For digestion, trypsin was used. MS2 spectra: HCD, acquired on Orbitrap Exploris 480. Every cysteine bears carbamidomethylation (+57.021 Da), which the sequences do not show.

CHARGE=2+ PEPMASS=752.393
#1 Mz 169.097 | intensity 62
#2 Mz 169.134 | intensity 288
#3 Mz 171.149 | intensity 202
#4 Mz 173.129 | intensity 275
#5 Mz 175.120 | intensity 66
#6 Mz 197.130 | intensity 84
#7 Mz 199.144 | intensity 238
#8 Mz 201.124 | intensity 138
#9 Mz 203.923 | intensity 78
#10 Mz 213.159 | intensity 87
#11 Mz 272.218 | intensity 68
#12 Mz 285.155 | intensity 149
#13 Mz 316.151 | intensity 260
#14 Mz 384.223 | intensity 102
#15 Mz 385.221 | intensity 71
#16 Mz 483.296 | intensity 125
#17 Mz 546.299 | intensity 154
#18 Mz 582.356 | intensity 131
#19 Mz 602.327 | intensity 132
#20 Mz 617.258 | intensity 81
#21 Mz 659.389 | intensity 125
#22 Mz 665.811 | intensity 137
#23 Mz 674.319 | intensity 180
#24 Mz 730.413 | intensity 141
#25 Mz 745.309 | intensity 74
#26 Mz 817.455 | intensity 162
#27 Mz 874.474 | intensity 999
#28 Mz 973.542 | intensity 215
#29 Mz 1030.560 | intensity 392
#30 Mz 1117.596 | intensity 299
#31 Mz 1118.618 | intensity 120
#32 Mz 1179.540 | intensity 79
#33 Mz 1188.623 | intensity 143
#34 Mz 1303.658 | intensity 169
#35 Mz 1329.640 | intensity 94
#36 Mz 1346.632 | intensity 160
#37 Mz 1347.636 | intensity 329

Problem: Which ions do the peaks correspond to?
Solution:
y1 +R: 175.120
y5: 546.299
y6 +I: 659.389
y7 +A: 730.413
y8 +S: 817.455
y9 +G: 874.474
y10 +V: 973.542
y11 +G: 1030.560
y12 +S: 1117.596
y13 +A: 1188.623
y14 +D: 1303.658
b2 +SL: 201.124
b3 +D: 316.151
a2: 173.129

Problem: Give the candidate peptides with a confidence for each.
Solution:
* SLDASGVGSAITGNVR (almost certain)

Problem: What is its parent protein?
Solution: Coatomer subunit beta (RvY_09372-1, A0A1D1VH20, Ramazzottius varieornatus), residues 917 to 932.